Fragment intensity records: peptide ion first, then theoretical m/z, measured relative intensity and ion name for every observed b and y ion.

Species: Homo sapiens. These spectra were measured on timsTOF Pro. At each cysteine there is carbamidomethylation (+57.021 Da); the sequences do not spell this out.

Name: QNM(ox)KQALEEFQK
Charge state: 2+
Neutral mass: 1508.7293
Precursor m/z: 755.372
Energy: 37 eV
|| M/Z || RelativeIntensity || assignment ||
|| 422.240 || 681 || y3 ||
|| 551.282 || 659 || y4 ||
|| 646.298 || 999 || b5 ||
|| 680.325 || 397 || y5 ||
|| 793.409 || 352 || y6 ||
|| 1088.504 || 590 || b9 ||

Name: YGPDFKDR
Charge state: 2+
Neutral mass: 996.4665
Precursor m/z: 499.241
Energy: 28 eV
|| M/Z || RelativeIntensity || assignment ||
|| 418.241 || 260 || y3 ||
|| 565.309 || 999 || y4 ||
|| 680.336 || 401 || y5 ||
|| 708.335 || 324 || b6 ||
|| 777.389 || 77 || y6 ||
|| 823.362 || 274 || b7 ||
|| 834.410 || 197 || y7 ||

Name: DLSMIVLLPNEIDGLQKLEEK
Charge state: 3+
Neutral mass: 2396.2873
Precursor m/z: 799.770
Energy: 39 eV
|| M/Z || RelativeIntensity || assignment ||
|| 276.155 || 364 || y2 ||
|| 316.150 || 426 || b3 ||
|| 405.198 || 271 || y3 ||
|| 447.191 || 542 || b4 ||
|| 518.282 || 395 || y4 ||
|| 560.275 || 434 || b5 ||
|| 586.830 || 380 || y10²⁺ ||
|| 646.377 || 410 || y5 ||
|| 651.351 || 77 || y11²⁺ ||
|| 659.343 || 287 || b6 ||
|| 708.372 || 318 || y12²⁺ ||
|| 756.899 || 767 || y13²⁺ ||
|| 772.427 || 395 || b7 ||
|| 774.436 || 240 || y6 ||
|| 813.441 || 999 || y14²⁺ ||
|| 869.983 || 403 || y15²⁺ ||
|| 885.511 || 364 || b8 ||
|| 919.517 || 457 || y16²⁺ ||
|| 940.514 || 194 || b17²⁺ ||
|| 944.541 || 527 || y8 ||
|| 976.059 || 859 || y17²⁺ ||
|| 1041.579 || 472 || y18²⁺ ||
|| 1059.568 || 318 || y9 ||
|| 1061.577 || 519 || b19²⁺ ||
|| 1085.095 || 465 || y19²⁺ ||
|| 1172.652 || 240 || y10 ||
|| 1512.790 || 178 || y13 ||

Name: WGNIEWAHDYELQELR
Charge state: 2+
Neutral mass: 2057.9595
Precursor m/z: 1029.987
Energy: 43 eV
|| M/Z || RelativeIntensity || assignment ||
|| 417.246 || 999 || y3 ||
|| 545.304 || 342 || y4 ||
|| 600.278 || 605 || b5 ||
|| 658.388 || 289 || y5 ||
|| 950.494 || 894 || y7 ||
|| 1202.580 || 579 || y9 ||

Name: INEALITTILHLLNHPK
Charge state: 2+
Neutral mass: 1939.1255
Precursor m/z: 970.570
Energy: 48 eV
|| M/Z || RelativeIntensity || assignment ||
|| 228.134 || 387 || b2 ||
|| 244.166 || 659 || y2 ||
|| 357.177 || 285 || b3 ||
|| 381.224 || 462 || y3 ||
|| 428.214 || 999 || b4 ||
|| 495.267 || 442 || y4 ||
|| 541.298 || 489 || b5 ||
|| 608.352 || 619 || y5 ||
|| 654.382 || 306 || b6 ||
|| 721.436 || 190 || y6 ||
|| 755.430 || 68 || b7 ||
|| 856.477 || 68 || b8 ||
|| 858.494 || 578 || y7 ||
|| 969.562 || 163 || b9 ||
|| 971.578 || 897 || y8 ||
|| 1082.646 || 143 || b10 ||
|| 1084.663 || 143 || y9 ||
|| 1185.710 || 320 || y10 ||
|| 1219.704 || 68 || b11 ||
|| 1286.758 || 204 || y11 ||
|| 1399.842 || 150 || y12 ||
|| 1512.926 || 68 || y13 ||
|| 1559.916 || 170 || b14 ||

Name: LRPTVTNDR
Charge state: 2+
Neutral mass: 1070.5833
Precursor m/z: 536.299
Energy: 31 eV
|| M/Z || RelativeIntensity || assignment ||
|| 270.192 || 683 || b2 ||
|| 404.189 || 158 || y3 ||
|| 468.293 || 362 || b4 ||
|| 505.237 || 193 || y4 ||
|| 567.361 || 193 || b5 ||
|| 604.305 || 187 || y5 ||
|| 668.409 || 129 || b6 ||
|| 705.353 || 146 || y6 ||
|| 782.452 || 245 || b7 ||
|| 802.405 || 999 || y7 ||
|| 897.479 || 310 || b8 ||

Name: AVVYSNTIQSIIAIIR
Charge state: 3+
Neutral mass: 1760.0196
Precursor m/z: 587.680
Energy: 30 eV
|| M/Z || RelativeIntensity || assignment ||
|| 270.181 || 455 || b3 ||
|| 401.287 || 910 || y3 ||
|| 433.245 || 422 || b4 ||
|| 457.295 || 477 || y8²⁺ ||
|| 472.324 || 699 || y4 ||
|| 585.408 || 999 || y5 ||
|| 698.492 || 533 || y6 ||
|| 735.367 || 588 || b7 ||
|| 785.524 || 966 || y7 ||
|| 848.451 || 278 || b8 ||
|| 913.583 || 522 || y8 ||
|| 1026.667 || 278 || y9 ||
|| 1360.747 || 411 || b13 ||

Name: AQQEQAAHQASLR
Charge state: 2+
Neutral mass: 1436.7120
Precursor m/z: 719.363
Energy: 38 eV
|| M/Z || RelativeIntensity || assignment ||
|| 288.203 || 394 || y2 ||
|| 328.162 || 692 || b3 ||
|| 375.235 || 710 || y3 ||
|| 446.272 || 508 || y4 ||
|| 457.204 || 605 || b4 ||
|| 574.331 || 710 || y5 ||
|| 585.263 || 447 || b5 ||
|| 656.300 || 622 || b6 ||
|| 711.390 || 999 || y6 ||
|| 727.337 || 403 || b7 ||
|| 782.427 || 780 || y7 ||
|| 853.464 || 868 || y8 ||
|| 864.396 || 464 || b8 ||
|| 981.522 || 447 || y9 ||
|| 992.454 || 421 || b9 ||
|| 1063.492 || 272 || b10 ||
|| 1110.565 || 570 || y10 ||
|| 1238.624 || 377 || y11 ||

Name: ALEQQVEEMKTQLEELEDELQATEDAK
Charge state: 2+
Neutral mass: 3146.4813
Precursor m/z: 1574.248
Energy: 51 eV
|| M/Z || RelativeIntensity || assignment ||
|| 563.267 || 343 || y5 ||
|| 634.304 || 313 || y6 ||
|| 798.399 || 999 || b7 ||
|| 875.447 || 164 || y8 ||
|| 1004.490 || 597 || y9 ||
|| 1119.516 || 537 || y10 ||

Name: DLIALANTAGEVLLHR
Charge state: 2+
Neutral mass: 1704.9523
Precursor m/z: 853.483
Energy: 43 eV
|| M/Z || RelativeIntensity || assignment ||
|| 229.118 || 385 || b2 ||
|| 312.178 || 322 || y2 ||
|| 342.202 || 755 || b3 ||
|| 413.239 || 999 || b4 ||
|| 425.262 || 283 || y3 ||
|| 526.324 || 488 || b5 ||
|| 538.346 || 260 || y4 ||
|| 597.361 || 653 || b6 ||
|| 637.414 || 417 || y5 ||
|| 766.457 || 480 || y6 ||
|| 812.451 || 574 || b8 ||
|| 823.478 || 268 || y7 ||
|| 883.488 || 362 || b9 ||
|| 894.516 || 456 || y8 ||
|| 995.563 || 189 || y9 ||
|| 1109.606 || 433 || y10 ||
|| 1180.643 || 173 || y11 ||
|| 1281.705 || 79 || b13 ||
|| 1293.727 || 173 || y12 ||
|| 1364.765 || 205 || y13 ||

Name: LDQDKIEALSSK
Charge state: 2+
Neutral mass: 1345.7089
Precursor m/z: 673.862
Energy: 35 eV
|| M/Z || RelativeIntensity || assignment ||
|| 234.145 || 940 || y2 ||
|| 321.177 || 576 || y3 ||
|| 357.177 || 976 || b3 ||
|| 434.261 || 306 || y4 ||
|| 472.204 || 811 || b4 ||
|| 505.298 || 670 || y5 ||
|| 600.299 || 306 || b5 ||
|| 634.341 || 999 || y6 ||
|| 713.383 || 364 || b6 ||
|| 747.425 || 505 || y7 ||
|| 875.520 || 294 || y8 ||
|| 913.463 || 482 || b8 ||
|| 990.547 || 388 || y9 ||
|| 1026.547 || 646 || b9 ||
|| 1113.579 || 306 || b10 ||

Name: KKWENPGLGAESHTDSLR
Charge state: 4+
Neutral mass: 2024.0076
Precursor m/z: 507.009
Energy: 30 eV
|| M/Z || RelativeIntensity || assignment ||
|| 257.197 || 418 || b2 ||
|| 364.688 || 462 || y6²⁺ ||
|| 375.235 || 403 || y3 ||
|| 408.204 || 999 || y7²⁺ ||
|| 472.725 || 597 || y8²⁺ ||
|| 490.262 || 186 || y4 ||
|| 508.244 || 75 || y9²⁺ ||
|| 536.755 || 440 || y10²⁺ ||
|| 572.319 || 827 || b4 ||
|| 591.310 || 895 || y5 ||
|| 593.297 || 418 || y11²⁺ ||
|| 605.814 || 365 || b11²⁺ ||
|| 621.807 || 194 || y12²⁺ ||
|| 649.330 || 276 || b12²⁺ ||
|| 670.334 || 410 || y13²⁺ ||
|| 686.362 || 283 || b5 ||
|| 727.355 || 298 || y14²⁺ ||
|| 728.369 || 701 || y6 ||
|| 815.401 || 186 || y7 ||
|| 840.436 || 395 || b7 ||
|| 944.443 || 171 || y8 ||
|| 1072.502 || 462 || y10 ||

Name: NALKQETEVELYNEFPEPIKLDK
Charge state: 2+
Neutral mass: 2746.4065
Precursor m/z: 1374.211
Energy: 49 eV
|| M/Z || RelativeIntensity || assignment ||
|| 299.171 || 652 || b3 ||
|| 375.224 || 999 || y3 ||
|| 503.319 || 934 || y4 ||
|| 555.325 || 543 || b5 ||
|| 713.456 || 217 || y6 ||
|| 914.458 || 239 || b8 ||
|| 1255.653 || 217 || b11 ||
|| 1329.705 || 956 || y11 ||